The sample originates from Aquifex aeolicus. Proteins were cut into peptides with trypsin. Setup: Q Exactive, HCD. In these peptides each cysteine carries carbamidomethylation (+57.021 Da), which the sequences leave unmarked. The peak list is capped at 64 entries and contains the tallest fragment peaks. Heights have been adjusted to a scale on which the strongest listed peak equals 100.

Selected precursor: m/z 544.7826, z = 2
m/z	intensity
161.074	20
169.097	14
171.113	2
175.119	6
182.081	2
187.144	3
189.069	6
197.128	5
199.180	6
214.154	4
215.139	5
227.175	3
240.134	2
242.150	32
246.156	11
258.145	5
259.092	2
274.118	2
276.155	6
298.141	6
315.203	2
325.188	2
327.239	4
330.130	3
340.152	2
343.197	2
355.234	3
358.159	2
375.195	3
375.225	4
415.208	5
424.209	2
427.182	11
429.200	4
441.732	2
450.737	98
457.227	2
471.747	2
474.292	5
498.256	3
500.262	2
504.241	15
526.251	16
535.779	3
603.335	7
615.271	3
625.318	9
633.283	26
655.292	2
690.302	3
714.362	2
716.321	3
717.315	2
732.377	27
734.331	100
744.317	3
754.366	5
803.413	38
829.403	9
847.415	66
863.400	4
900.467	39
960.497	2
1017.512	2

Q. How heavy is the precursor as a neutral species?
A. From (m/z − 1.00728) × 2 we get 1087.551 Da.

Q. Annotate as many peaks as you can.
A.
mz,ion
175.119,y1
246.156,y2
375.195,y3
504.241,y4
633.283,y5
734.331,y6
847.415,y7
424.209,y7^2
960.497,y8
1017.512,y9
242.150,b3
355.234,b4
714.362,b7
615.271,y5-H2O
716.321,y6-H2O
829.403,y7-H2O
415.208,y7-H2O^2
471.747,y8-H2O^2
500.262,y9-H2O^2
214.154,a3
327.239,a4
535.779,p-H2O^2
171.113,int. GI
187.144,int. LT-CO
197.128,int. LT-H2O
199.180,int. IL-CO
215.139,int. LT
227.175,int. IL
259.092,int. EE
330.130,int. EEA

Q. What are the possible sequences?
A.
1. AGILTEEEAR, near certain
Probable second peptide in the scan: GMPAEEVVEK [z=2] - b2 189.069, y2 276.155, y3 375.225, y4 474.292, y5 603.335, y6 732.377, y7 803.413, y8 900.467